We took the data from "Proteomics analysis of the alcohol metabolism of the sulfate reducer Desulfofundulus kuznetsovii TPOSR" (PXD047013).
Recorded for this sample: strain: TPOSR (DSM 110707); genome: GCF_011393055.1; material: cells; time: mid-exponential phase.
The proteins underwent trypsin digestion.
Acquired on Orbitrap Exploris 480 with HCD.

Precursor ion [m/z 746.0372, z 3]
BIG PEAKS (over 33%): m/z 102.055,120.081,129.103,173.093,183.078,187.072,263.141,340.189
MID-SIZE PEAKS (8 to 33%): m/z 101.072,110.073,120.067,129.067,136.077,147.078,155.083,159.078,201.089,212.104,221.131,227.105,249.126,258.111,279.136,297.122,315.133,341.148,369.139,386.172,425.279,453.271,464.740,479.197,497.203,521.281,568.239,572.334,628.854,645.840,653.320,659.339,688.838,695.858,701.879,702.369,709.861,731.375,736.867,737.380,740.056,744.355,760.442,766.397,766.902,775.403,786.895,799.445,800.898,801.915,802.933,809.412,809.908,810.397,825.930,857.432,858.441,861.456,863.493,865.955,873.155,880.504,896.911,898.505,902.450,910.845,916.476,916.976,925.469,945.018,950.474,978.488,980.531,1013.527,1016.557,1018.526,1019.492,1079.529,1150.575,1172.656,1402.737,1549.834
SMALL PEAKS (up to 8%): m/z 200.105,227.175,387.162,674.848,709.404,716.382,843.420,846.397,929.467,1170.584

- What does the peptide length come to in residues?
  It contains 21 residues.

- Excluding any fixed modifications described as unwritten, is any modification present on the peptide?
  No, none to report.

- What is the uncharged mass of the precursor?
  Result 2235.090 Da; calc: (m/z − 1.00728) × 3.

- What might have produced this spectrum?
  EAGEQATFETGVHGLHPELIT [0.99]

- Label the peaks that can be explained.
    101.072 immonium Q
  102.055 a1
  110.073 immonium H
  120.067 y1
  120.081 immonium F
  173.093 a2
  183.078 b2-H2O
  201.089 b2
  258.111 b3
  297.122 internal-GEQ-H2O
  315.133 internal-GEQ
  340.189 internal-PEL
  369.139 b4-H2O
  386.172 internal-AGEQ
  387.162 b4
  453.271 internal-PELI
  497.203 b5-H2O
  568.239 b6-H2O
  572.334 y5
  701.879 y13^2+
  709.404 y6
  766.397 y14-H2O^2+
  766.902 y14-H2O^2+ M+1
  775.403 y14^2+
  825.930 y15^2+
  861.456 y16^2+
  916.476 y17-H2O^2+
  916.976 y17-NH3^2+
  925.469 y17^2+
  1016.557 y9
  1018.526 y19^2+
  1172.656 y11
  1402.737 y13
  1549.834 y14

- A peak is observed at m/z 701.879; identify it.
  m/z 701.879 is y13^2+: the last 13 residues (ETGVHGLHPELIT), charge 2+.

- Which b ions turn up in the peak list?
  b2, b3 and b4.

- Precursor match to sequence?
  Computed m/z 746.0342, giving +4.0 ppm error.

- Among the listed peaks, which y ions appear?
  y1, y5, y6, y9, y11, y13, y14, y15, y16, y17 and y19.